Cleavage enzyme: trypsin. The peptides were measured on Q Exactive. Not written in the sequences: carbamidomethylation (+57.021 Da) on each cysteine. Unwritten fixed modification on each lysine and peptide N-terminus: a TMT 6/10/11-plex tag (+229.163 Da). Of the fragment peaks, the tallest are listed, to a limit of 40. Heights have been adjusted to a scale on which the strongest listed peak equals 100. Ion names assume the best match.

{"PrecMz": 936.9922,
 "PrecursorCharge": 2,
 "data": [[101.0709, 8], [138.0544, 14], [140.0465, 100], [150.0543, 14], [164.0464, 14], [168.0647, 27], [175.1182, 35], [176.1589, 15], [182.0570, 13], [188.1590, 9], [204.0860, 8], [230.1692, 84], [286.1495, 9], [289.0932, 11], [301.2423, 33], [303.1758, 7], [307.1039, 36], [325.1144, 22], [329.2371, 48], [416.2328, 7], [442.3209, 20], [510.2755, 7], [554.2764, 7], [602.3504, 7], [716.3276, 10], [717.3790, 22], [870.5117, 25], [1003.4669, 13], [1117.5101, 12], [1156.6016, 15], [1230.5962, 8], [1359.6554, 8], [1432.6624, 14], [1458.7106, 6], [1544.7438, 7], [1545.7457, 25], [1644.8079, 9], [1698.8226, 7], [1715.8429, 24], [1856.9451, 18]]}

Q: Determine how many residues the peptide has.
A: It contains 14 residues.

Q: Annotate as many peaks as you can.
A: 175.12 (y_1 +R); 303.18 (y_2 +Q); 870.51 (y_7); 1156.60 (y_10 +NGD); 716.33 (y_12^2 +CD); 1544.74 (y_13 +L); 329.24 (b_1 +V); 442.32 (b_2 +L); 602.35 (b_3 +C); 717.38 (b_4 +D); 1003.47 (b_7 +NGD); 1117.51 (b_8 +N); 1230.60 (b_9 +I); 286.15 (y_2-NH3); 301.24 (a_1); 101.07 (imm Q); 230.17 (whole tag)

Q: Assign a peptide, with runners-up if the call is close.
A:
1) VLCDNGDNIQLVQR: 99%